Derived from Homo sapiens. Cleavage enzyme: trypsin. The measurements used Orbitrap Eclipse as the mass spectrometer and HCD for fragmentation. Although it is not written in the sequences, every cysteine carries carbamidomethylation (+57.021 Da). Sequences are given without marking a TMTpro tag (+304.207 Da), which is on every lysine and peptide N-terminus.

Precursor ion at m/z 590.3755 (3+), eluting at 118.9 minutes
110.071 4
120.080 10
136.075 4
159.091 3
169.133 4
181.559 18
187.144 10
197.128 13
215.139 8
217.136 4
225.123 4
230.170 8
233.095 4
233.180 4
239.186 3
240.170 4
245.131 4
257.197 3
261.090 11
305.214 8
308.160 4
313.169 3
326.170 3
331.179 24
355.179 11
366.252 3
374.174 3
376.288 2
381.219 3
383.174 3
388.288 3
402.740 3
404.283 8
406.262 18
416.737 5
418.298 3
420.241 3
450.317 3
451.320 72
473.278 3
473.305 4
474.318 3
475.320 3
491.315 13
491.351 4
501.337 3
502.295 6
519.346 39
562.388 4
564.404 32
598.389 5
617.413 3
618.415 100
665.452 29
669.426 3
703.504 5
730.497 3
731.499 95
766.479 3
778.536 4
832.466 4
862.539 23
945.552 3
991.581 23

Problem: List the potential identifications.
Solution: TLVLMEITIK [0.99]

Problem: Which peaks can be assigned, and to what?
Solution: b3 at 618.42; b4 at 731.50; y1 at 451.32; b2 at 519.35; y2 at 564.40; y3 at 665.45; b6 at 991.58; b5 at 862.54; b1 at 406.26; int. IT-H2O at 197.13; int. ME at 261.09; int. IT-CO at 187.14; cleaved tag at 305.21; int. IT at 215.14; a4 at 703.50; a2 at 491.35; int. LM-CO at 217.14; int. LM at 245.13; y4 at 778.54; int. ME-CO at 233.10; b2-H2O at 501.34; int. LME at 374.17